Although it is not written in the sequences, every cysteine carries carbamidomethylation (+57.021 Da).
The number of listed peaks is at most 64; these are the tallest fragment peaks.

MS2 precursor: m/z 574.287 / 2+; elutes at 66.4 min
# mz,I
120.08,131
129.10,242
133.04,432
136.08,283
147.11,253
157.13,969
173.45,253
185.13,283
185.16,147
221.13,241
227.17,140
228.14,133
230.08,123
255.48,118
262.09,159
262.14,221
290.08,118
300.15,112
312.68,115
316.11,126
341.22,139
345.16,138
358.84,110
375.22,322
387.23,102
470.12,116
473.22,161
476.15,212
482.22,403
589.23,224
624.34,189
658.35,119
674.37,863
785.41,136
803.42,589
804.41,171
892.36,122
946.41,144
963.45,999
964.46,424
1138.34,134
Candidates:
  ALCEGEIIDK	99%
Modifications: only the fixed ones; Theoretical neutral mass: 1146.5591 Da; Explained intensity: 67%; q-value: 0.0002; Taxon: Homo sapiens
Annotated peaks: 129.10 [y1-H2O], 133.04 [imm. C(cam)], 147.11 [y1], 157.13 [a2], 185.13 [b2], 227.17 [II internal], 262.09 [CE-CO internal], 262.14 [y2], 290.08 [CE internal], 300.15 [GEI internal], 316.11 [EGE internal], 345.16 [b3], 375.22 [y3], 473.22 [y8-H2O²⁺], 476.15 [CEGE internal], 482.22 [y8²⁺], 674.37 [y6], 785.41 [y7-H2O], 803.42 [y7], 946.41 [y8-NH3], 963.45 [y8]

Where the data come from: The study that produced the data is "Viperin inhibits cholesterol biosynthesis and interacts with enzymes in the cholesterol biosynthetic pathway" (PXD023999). Origin (species): Homo sapiens. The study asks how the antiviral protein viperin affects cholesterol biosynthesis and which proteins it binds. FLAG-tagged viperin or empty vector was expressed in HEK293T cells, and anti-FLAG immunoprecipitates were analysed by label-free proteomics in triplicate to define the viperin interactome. Sample conditions: strain: HEK293T; material: cells; genotype: 3x-FLAG empty vector; treatment: anti-FLAG pull-down; extract: anti-FLAG immunoprecipitation. Proteins were digested with trypsin. Instrument = Orbitrap Fusion; fragmentation = HCD.